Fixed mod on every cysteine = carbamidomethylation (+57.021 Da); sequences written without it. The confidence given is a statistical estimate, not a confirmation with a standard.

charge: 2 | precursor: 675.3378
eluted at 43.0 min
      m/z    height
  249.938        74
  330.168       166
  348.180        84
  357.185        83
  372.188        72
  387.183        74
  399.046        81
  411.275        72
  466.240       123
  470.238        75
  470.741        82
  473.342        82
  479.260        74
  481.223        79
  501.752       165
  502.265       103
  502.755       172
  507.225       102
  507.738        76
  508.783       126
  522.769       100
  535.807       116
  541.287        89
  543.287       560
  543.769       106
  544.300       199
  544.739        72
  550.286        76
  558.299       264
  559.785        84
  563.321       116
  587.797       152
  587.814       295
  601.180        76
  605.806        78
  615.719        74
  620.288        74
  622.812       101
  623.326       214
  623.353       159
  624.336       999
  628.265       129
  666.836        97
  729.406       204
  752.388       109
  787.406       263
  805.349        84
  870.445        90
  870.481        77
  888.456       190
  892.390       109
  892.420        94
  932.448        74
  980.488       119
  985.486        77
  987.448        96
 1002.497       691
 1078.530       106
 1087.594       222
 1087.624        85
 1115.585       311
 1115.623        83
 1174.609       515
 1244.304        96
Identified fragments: 348.180 [y3 +LES]; 1078.530 [y9]; 387.183 [b4]; 543.287 [b5 +R]; 787.406 [b7 +PF]; 888.456 [b8 +T]; 1002.497 [b9 +N]; 501.752 [b9^2+]; 1115.585 [b10 +L]; 558.299 [b10^2+]; 622.812 [b11^2+ +E]; 330.168 [y3-H2O]; 587.797 [y10-NH3^2+]; 623.326 [b6-NH3]; 870.445 [b8-H2O]; 985.486 [b9-NH3]; 666.836 [prec-NH3^2+]
Sequence: ASLDRPFTNLES (very strong, 99%)
Formula: C58H92N16O21; Monoisotopic mass: 1348.6623 Da; Intensity explained: 36%; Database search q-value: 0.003; Organism: Homo sapiens; Neutral mass: 1348.661 Da; Termini: one end was not made by the enzyme

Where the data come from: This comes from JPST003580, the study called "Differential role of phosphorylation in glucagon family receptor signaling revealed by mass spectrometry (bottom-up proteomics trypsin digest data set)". The specimen is from Homo sapiens. Sample details: strain: FreeStyle 293-F; material: cells; treatment: vehicle (DMSO); time: 10 min. Proteins were digested with trypsin.